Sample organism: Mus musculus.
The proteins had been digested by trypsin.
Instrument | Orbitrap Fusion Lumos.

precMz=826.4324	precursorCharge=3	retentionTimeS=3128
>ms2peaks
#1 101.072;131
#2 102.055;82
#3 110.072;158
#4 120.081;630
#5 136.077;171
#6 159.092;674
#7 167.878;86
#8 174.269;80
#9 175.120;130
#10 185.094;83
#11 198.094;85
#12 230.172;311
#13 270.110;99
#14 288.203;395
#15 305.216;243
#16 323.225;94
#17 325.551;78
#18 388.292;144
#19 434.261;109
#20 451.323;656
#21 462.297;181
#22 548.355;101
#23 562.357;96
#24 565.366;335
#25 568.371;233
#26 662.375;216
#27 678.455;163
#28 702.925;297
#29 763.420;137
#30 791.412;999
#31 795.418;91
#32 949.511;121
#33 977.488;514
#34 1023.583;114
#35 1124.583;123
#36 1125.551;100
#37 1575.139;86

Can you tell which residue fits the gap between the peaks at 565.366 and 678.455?
A gap of 113.089 fits leucine or isoleucine (L/I), residue mass 113.084.

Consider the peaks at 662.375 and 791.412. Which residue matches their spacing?
With a residue mass of 129.043, glutamate (E) matches the gap of 129.037.

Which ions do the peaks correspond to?
y1 +K[TMTpro] 451.323 | y2 +N 565.366 | y3 +L 678.455 | y6 +SEE 1023.583 | b1 +[TMTpro]-E 434.261 | b3 +VE 662.375 | b4 +E 791.412 | b5 +W 977.488 | b6 +F 1124.583 | a4 763.420 | imm. Q 101.072 | imm. E 102.055 | imm. F 120.081 | imm. W 159.092 | tag ion 305.216

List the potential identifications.
1) [TMTpro]-EVEEWFTTQSEELNK[TMTpro] (very high, 99%)

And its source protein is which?
Keratin, type I cuticular Ha4 (Krt34, Q9D646), residues 242 to 256.

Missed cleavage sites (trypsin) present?
No.

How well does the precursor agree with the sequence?
The deviation from the calculated m/z of 826.4279 is +5.4 ppm.

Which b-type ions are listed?
b1, b3, b4, b5 and b6.